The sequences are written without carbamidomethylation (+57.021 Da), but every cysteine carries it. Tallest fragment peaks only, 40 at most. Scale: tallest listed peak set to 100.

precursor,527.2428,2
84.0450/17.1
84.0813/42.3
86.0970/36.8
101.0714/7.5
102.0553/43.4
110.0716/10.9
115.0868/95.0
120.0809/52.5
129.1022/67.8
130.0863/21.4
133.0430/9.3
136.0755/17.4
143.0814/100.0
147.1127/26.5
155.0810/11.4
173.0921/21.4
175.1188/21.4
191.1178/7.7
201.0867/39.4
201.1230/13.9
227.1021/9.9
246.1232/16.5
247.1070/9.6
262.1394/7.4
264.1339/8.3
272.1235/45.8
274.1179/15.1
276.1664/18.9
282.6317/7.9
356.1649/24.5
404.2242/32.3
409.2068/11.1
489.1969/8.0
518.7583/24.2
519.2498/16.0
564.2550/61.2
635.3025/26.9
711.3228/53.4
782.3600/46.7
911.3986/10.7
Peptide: AAEAFCQTR
Confidence in the match: very high, 99%
Elemental formula: C43H68N14O15S; Error: +0.1 ppm; Intensity explained: 65%; Bonds covered: 7 of 8
Ions assigned:
84.0450/17.1 imm(E-H2O)
84.0813/42.3 none
86.0970/36.8 none
101.0714/7.5 imm(Q)
102.0553/43.4 imm(E)
110.0716/10.9 none
115.0868/95.0 a2+
120.0809/52.5 imm(F)
129.1022/67.8 none
130.0863/21.4 none
133.0430/9.3 imm(C(cam))
136.0755/17.4 none
143.0814/100.0 b2+
147.1127/26.5 none
155.0810/11.4 none
173.0921/21.4 int AE-CO
175.1188/21.4 y1+
191.1178/7.7 none
201.0867/39.4 int AE
201.1230/13.9 none
227.1021/9.9 none
246.1232/16.5 none
247.1070/9.6 none
262.1394/7.4 none
264.1339/8.3 none
272.1235/45.8 b3+
274.1179/15.1 y4-NH3++
276.1664/18.9 y2+
282.6317/7.9 y4++
356.1649/24.5 y5++
404.2242/32.3 y3+
409.2068/11.1 none
489.1969/8.0 none
518.7583/24.2 none
519.2498/16.0 none
564.2550/61.2 y4+
635.3025/26.9 none
711.3228/53.4 y5+
782.3600/46.7 y6+
911.3986/10.7 y7+

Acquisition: The sample was sourced from Sparus aurata. The sample: material: liver; trial: net handling; time: 45 days. Digestion of the proteins employed trypsin. Instrument of acquisition: Q Exactive.